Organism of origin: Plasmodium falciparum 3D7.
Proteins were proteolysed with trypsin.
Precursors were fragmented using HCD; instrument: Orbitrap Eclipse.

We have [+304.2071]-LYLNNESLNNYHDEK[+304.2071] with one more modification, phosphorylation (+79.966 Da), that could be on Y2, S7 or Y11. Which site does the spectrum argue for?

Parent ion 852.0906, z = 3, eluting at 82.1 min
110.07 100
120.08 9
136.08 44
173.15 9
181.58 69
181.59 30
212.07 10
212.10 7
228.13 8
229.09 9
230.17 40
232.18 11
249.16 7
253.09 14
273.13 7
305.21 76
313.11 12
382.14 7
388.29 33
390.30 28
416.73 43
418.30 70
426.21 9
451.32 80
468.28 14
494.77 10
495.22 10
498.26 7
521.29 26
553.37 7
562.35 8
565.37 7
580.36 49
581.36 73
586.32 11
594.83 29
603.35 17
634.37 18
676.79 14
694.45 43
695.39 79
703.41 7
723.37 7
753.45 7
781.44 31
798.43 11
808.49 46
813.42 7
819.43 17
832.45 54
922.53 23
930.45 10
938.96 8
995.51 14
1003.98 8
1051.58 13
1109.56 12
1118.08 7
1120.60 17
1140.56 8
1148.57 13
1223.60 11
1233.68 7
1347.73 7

[+304.2071]-LYLNNES[+79.9663]LNNYHDEK[+304.2071], with S7 as the site. Supporting ion data: y5 at 995.51, y6 at 1109.56 and y7 at 1223.60. Fit: S7, not Y11. The ion evidence from b2 at 581.36, b3 at 694.45 and b4 at 808.49 matches a modified S7 and not a modification on Y2.

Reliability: very high
Annotated peaks:
mz,ion
110.07,H immonium
136.08,Y immonium
228.13,internal LN
229.09,internal NN
253.09,internal HD
305.21,tag ion
382.14,internal HDE
390.30,a1
416.73,y4 2+
418.30,b1
451.32,y1
498.26,y5 2+
553.37,a2
562.35,y2-H2O
580.36,y2
581.36,b2
694.45,b3
695.39,y3
808.49,b4
819.43,prec-H3PO4 3+
832.45,y4
922.53,b5
938.96,b13-H3PO4 2+
995.51,y5
1051.58,b6
1109.56,y6
1120.60,b7-H3PO4
1223.60,y7
1233.68,b8-H3PO4
1347.73,b9-H3PO4